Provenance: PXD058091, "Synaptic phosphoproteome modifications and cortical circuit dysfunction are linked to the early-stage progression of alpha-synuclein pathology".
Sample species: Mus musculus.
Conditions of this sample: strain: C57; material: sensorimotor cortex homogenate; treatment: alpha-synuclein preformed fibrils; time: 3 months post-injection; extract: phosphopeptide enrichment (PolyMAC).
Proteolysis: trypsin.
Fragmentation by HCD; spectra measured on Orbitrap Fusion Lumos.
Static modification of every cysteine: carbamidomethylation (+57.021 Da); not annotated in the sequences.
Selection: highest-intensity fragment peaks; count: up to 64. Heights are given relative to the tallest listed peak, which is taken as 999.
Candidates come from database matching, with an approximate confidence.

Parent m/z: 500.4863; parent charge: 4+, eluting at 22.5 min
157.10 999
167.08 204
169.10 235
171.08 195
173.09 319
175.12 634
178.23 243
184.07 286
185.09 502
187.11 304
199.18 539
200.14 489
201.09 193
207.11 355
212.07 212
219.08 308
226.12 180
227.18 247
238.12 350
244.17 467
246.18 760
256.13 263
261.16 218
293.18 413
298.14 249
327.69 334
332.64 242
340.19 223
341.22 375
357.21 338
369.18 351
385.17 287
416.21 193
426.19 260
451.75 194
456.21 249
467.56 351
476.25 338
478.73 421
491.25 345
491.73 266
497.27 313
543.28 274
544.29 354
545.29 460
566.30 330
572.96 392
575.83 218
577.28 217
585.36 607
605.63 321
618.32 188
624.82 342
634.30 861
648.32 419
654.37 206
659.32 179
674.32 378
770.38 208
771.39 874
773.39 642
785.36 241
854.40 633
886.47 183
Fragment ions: 157.10 (a2+); 167.08 (b2-H2O+); 185.09 (b2+); 238.12 (b3-H2O+); 246.18 (y2+); 256.13 (b3+); 293.18 (y5++); 298.14 (PAE internal); 327.69 (y6-H3PO4++); 340.19 (PIE internal); 357.21 (y3-H2O+); 369.18 (PAEA internal); 385.17 (b4+); 456.21 (b5+); 476.25 (y8++); 478.73 (y17++++); 497.27 (PAEAK internal); 566.30 (b6-H2O+); 575.83 (y11-H3PO4++); 585.36 (y5+); 605.63 (y16+++); 624.82 (y11++); 654.37 (y6-H3PO4+); 659.32 (y12-H3PO4++)
Leading candidate: SPAEAKS(ph)PAEAKS(ph)PIEVK, 0.98
PTMs: phosphorylation on S7 and phosphorylation on S13
Chemical formula: C80H137N21O34P2
Calculated mass: 1997.9112 Da
Share of listed intensity explained: 39%
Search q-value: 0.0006
Protein: Neurofilament heavy polypeptide (Nefh, P19246)
Protein positions: 751-768
Residues the ladder does not order: K6-S7, P8-E10, A11-S13, P14-E16, V17-K18